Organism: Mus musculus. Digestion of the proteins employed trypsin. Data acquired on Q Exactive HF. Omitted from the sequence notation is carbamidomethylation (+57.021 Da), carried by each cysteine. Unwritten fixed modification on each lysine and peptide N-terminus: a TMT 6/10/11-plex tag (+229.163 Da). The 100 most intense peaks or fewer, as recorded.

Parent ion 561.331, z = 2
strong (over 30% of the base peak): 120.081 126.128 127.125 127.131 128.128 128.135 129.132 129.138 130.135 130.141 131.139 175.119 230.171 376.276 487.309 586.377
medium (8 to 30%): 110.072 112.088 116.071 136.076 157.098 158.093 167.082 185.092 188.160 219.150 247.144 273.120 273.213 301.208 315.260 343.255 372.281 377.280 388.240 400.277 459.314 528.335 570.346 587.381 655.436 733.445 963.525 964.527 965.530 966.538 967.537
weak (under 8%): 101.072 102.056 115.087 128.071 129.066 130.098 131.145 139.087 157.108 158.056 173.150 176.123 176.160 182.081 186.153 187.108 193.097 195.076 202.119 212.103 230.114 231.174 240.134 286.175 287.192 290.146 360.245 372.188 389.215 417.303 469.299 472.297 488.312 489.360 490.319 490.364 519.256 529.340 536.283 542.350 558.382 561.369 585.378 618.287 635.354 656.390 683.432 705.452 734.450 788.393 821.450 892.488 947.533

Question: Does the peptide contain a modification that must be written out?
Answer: None to report.

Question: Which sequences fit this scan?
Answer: ASVVFVDR [firm]

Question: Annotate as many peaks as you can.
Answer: 175.119 (y1); 290.146 (y2); 389.215 (y3); 536.283 (y4); 635.354 (y5); 821.450 (y7); 301.208 (b1); 388.240 (b2); 487.309 (b3); 586.377 (b4); 733.445 (b5); 947.533 (b7); 157.108 (y1-H2O); 158.093 (y1-NH3); 273.120 (y2-NH3); 372.188 (y3-NH3); 519.256 (y4-NH3); 469.299 (b3-H2O); 273.213 (a1); 360.245 (a2); 459.314 (a3); 558.382 (a4); 705.452 (a5); 286.175 (int(SVV)); 112.088 (imm. R-NH3); 120.081 (imm. F); 230.171 (tag ion); 126.128 (reporter); 127.125 (reporter); 127.131 (reporter); 128.128 (reporter); 128.135 (reporter); 129.132 (reporter); 129.138 (reporter); 130.135 (reporter); 130.141 (reporter); 131.139 (reporter); 131.145 (reporter); 176.123 (y1 13C); 231.174 (tag ion 13C); 488.312 (b3 13C); 587.381 (b4 13C); 734.450 (b5 13C)